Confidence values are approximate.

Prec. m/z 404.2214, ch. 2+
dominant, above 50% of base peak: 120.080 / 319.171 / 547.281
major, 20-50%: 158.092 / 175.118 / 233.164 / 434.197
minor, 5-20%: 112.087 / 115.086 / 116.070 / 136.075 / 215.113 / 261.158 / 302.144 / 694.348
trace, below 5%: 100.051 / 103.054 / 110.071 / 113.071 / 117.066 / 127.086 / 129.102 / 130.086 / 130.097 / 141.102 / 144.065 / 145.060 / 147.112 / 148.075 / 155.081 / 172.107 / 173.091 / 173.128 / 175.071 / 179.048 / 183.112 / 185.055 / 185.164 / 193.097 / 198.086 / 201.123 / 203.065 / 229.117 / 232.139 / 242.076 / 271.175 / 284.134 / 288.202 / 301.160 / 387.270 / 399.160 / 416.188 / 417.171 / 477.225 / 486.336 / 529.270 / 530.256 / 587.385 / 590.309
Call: LFIDSGR
Posterior probability: 0.98
PTMs: none; Elemental formula: C36H58N10O11; Calculated mass: 806.4287 Da; Error: -0.5 ppm; Bond coverage: 6 of 6; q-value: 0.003; Protein match: H/ACA ribonucleoprotein complex subunit (Bm6988, A0A0H5SCX0); Organism: Brugia malayi; Measured neutral mass: 806.428 Da
Matched peaks:
y1+	175.118
y2+	232.139
y3+	319.171
y4+	434.197
y5+	547.281
y6+	694.348
b2+	261.158
y1-NH3+	158.092
y2-NH3+	215.113
y3-H2O+	301.160
y3-NH3+	302.144
y4-H2O+	416.188
y4-NH3+	417.171
y5-H2O+	529.270
y5-NH3+	530.256
a2+	233.164
int(SG-CO)	117.066
int(SG)	145.060
int(DS-CO)	175.071
int(DS-H2O)	185.055
int(ID-CO)	201.123
int(DS)	203.065
int(ID)	229.117
imm(R-NH3)	112.087
imm(F)	120.080

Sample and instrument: In terms of species, the sample is from Brugia malayi. Recorded for this sample: material: microfilariae; time: microfilariae; treatment: PNGase F deglycosylation in 18O water; extract: total tryptic peptides (no enrichment). Protein digestion was performed with trypsin. MS instrument: Q Exactive | fragmentation: HCD.